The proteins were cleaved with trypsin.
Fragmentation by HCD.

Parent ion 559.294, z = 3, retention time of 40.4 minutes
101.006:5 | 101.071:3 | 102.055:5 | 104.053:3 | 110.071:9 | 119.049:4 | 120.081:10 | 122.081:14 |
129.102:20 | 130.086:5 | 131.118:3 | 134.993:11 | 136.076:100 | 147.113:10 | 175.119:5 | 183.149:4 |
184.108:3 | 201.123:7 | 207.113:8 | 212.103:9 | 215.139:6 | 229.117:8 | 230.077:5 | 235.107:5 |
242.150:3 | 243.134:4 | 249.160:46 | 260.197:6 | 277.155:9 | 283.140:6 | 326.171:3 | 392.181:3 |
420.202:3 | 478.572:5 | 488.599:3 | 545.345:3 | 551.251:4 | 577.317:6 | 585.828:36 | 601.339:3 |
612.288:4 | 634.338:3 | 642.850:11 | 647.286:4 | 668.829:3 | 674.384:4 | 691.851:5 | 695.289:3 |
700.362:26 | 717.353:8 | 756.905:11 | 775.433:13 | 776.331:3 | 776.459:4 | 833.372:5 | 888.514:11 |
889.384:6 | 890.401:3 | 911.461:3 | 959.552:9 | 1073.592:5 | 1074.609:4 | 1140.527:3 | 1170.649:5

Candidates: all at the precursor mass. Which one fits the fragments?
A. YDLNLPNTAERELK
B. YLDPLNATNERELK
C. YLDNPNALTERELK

C, sequence YLDNPNALTERELK.

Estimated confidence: almost certain, 99%
Peak annotations:
102.055 immonium E
129.102 y(1)-H2O
130.086 y(1)-NH3
136.076 immonium Y
147.113 y(1)
184.108 internal NP-CO
201.123 internal LD-CO
212.103 internal NP
215.139 internal LT
229.117 internal LD
230.077 internal DN
243.134 internal EL
249.160 a(2)
260.197 y(2)
277.155 b(2)
283.140 internal PNA
392.181 b(3)
545.345 y(4)
577.317 y(10)-NH3 2+
585.828 y(10) 2+
634.338 y(11)-NH3 2+
642.850 y(11) 2+
674.384 y(5)
691.851 y(12)-NH3 2+
700.362 y(12) 2+
756.905 y(13) 2+
775.433 y(6)
888.514 y(7)
959.552 y(8)
1073.592 y(9)
1170.649 y(10)